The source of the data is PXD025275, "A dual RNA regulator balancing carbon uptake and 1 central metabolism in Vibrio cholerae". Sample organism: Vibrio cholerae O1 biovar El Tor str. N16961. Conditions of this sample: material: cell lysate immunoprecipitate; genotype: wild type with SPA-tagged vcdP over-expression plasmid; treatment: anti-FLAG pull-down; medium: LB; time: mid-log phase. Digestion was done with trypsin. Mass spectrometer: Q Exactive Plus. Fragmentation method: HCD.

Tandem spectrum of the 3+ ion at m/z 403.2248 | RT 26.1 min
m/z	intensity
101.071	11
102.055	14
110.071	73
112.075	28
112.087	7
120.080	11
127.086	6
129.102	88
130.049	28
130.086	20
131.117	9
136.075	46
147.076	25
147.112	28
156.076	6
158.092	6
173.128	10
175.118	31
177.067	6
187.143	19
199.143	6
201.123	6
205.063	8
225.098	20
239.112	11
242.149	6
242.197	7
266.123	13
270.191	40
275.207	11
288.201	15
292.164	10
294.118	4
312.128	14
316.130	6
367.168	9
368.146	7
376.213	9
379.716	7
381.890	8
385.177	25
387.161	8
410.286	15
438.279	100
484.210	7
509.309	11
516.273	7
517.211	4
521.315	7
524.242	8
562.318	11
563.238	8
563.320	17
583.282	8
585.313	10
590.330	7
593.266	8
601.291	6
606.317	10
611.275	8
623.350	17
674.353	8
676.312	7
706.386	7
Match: RLPAM[+15.9949]NAYKK 0.99
Elemental formula: C53H90N16O14S | Monoisotopic mass: 1206.6543 Da | Precursor mass error: -1.4 ppm | Bond coverage: 6 of 9 | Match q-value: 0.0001 | From protein: Cytochrome b (VC_0574, Q9KUE7) | Precursor neutral mass: 1206.653 Da | Stretches of unproven order: R1-L2, P3-A4, A7-Y8
What each peak is: 112.087 = imm. R-NH3; 127.086 = b2-NH3^2; 129.102 = y1-H2O; 130.086 = y1-NH3; 136.075 = imm. Y; 147.112 = y1; 175.118 = b3-H2O^2; 242.197 = a2; 270.191 = b2; 275.207 = y2; 316.130 = PAM[+15.9949] internal; 381.890 = prec-CH4SO^3; 410.286 = a4; 438.279 = b4; 509.309 = y4; 521.315 = b5-CH4SO; 585.313 = b5; 606.317 = y5-NH3; 623.350 = y5; 706.386 = y6-CH4SO